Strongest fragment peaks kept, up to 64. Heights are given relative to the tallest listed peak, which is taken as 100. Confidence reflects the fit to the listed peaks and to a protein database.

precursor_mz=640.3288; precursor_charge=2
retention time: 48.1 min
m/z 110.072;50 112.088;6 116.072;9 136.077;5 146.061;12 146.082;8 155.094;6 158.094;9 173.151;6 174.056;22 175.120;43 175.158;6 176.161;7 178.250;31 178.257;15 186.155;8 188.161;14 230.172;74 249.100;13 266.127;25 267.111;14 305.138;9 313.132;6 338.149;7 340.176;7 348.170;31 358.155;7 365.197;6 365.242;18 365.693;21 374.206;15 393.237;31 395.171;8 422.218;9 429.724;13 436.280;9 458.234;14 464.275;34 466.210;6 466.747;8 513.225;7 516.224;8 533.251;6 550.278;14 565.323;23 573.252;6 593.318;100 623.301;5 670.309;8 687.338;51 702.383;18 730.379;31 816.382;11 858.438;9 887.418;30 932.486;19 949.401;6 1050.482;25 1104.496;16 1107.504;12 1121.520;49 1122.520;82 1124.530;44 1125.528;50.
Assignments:
* 175.12 = y1
* 365.20 = y2
* 422.22 = y3
* 550.28 = y4
* 687.34 = y5
* 816.38 = y6
* 887.42 = y7
* 393.24 = b1
* 464.28 = b2
* 593.32 = b3
* 730.38 = b4
* 365.69 = b4++
* 858.44 = b5
* 429.72 = b5++
* 458.23 = b6++
* 158.09 = y1-NH3
* 348.17 = y2-NH3
* 533.25 = y4-NH3
* 670.31 = y5-NH3
* 365.24 = a1
* 436.28 = a2
* 565.32 = a3
* 702.38 = a4
* 249.10 = EH-H2O internal
* 266.13 = HQ internal
* 267.11 = EH internal
* 338.15 = AEH internal
* 395.17 = EHQ internal
* 466.21 = AEHQ internal
* 513.23 = HQGW(+3.99) internal
* 110.07 = imm(H)
* 112.09 = imm(R-NH3)
* 136.08 = imm(Y)
* 230.17 = whole tag
Candidate sequences: {"(+229.16)-YAEHQGW(+3.99)R": "90%"}
Modifications: a TMT 6/10/11-plex tag on the N-terminus and oxidation to kynurenine on W7
Calculated mass: 1278.6308 Da
Precursor error: +9.5 ppm
Intensity explained: 59%
Bonds covered: 7 of 7
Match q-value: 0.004
Source protein: Peptide chain release factor 1 (prfA, B8FZ76)
Protein positions: 137-144
Measured neutral mass: 1278.643 Da
Residues whose order the peaks leave open: none

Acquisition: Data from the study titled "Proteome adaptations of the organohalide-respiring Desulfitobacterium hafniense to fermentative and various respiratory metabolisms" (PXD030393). The biological material was derived from Desulfitobacterium hafniense DCB-2. Sample conditions: strain: DCB-2; material: cells; extract: OFF-Gel peptide fraction; fraction: 09. For digestion, trypsin was used. Fragmentation: HCD; instrument: Orbitrap Fusion Lumos.